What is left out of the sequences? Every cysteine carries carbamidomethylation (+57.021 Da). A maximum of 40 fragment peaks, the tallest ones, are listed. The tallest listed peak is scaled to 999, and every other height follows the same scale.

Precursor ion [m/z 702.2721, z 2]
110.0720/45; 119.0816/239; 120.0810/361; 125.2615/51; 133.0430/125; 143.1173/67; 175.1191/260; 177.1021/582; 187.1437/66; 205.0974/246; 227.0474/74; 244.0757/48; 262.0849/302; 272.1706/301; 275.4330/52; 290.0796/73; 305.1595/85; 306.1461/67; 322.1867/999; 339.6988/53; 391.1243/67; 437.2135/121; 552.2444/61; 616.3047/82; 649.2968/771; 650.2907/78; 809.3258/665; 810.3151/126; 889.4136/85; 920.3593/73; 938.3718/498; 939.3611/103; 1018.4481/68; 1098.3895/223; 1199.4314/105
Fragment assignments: [(175.1191, "y1"), (322.1867, "y2"), (437.2135, "y3"), (552.2444, "y4"), (649.2968, "y5"), (809.3258, "y6"), (938.3718, "y7"), (1098.3895, "y8"), (1199.4314, "y9"), (205.0974, "b2"), (306.1461, "b3"), (305.1595, "y2-NH3"), (920.3593, "y7-H2O"), (177.1021, "a2"), (244.0757, "TC-H2O internal"), (262.0849, "TC internal"), (290.0796, "CE internal"), (120.0810, "F immonium"), (133.0430, "C(cam) immonium")]
Peptide matches:
- GFTCECPDDFR: 0.99
Theoretical neutral mass: 1402.5282 Da
Matched intensity: 78%
Bond coverage: 9 of 10
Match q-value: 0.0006

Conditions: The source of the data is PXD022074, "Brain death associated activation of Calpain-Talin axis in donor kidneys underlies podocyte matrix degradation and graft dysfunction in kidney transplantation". The sample under study is from Homo sapiens. The sample: run type: fraction series; material: kidney cortex biopsy, pooled; fraction: gel slice 02. Digest: trypsin. Acquired on Q Exactive HF.